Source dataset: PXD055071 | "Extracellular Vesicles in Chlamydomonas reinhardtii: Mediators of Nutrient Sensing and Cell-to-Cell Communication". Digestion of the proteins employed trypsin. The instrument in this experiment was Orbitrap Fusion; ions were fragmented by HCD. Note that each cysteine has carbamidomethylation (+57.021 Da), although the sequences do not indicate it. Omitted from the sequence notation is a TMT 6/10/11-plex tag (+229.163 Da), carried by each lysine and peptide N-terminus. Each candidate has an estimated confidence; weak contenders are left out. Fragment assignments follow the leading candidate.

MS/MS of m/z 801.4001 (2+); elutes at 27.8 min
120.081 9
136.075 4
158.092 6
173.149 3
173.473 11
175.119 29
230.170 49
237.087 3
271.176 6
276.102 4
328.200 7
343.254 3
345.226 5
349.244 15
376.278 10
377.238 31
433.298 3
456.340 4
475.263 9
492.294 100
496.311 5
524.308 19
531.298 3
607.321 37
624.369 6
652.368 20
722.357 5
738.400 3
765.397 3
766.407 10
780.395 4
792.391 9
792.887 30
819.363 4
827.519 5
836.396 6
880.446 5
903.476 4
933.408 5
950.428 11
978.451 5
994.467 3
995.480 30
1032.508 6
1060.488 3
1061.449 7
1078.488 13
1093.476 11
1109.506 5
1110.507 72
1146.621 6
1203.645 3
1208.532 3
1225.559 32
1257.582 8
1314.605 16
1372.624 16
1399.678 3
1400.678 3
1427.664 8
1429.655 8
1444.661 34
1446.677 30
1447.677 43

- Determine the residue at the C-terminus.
  Arginine (R)

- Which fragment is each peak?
  175.119	y1 +R
345.226	y3 +GL
492.294	y4 +F
607.321	y5 +D
722.357	y6 +D
836.396	y7 +N
950.428	y8 +N
1078.488	y9 +Q
1225.559	y10 +F
377.238	b1 +F
524.308	b2 +F
652.368	b3 +Q
766.407	b4 +N
880.446	b5 +N
995.480	b6 +D
1110.507	b7 +D
1257.582	b8 +F
1314.605	b9 +G
1427.664	b10 +L
158.092	y1-NH3
271.176	y2-NH3
328.200	y3-NH3
475.263	y4-NH3
819.363	y7-NH3
933.408	y8-NH3
1060.488	y9-H2O
1061.449	y9-NH3
1208.532	y10-NH3
978.451	b6-NH3
1093.476	b7-NH3
349.244	a1
496.311	a2
624.369	a3
1399.678	a10
792.391	precursor-H2O(2+)
792.887	precursor-NH3(2+)
120.081	imm F
230.170	whole tag
1400.678	a10 isotope

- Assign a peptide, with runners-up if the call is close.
  FFQNNDDFGLR
Reliability: 0.99
Runners-up: nothing close

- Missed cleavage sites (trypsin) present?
  The peptide contains none.

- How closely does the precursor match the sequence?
  Calculated m/z: 801.3991; error: +1.2 ppm.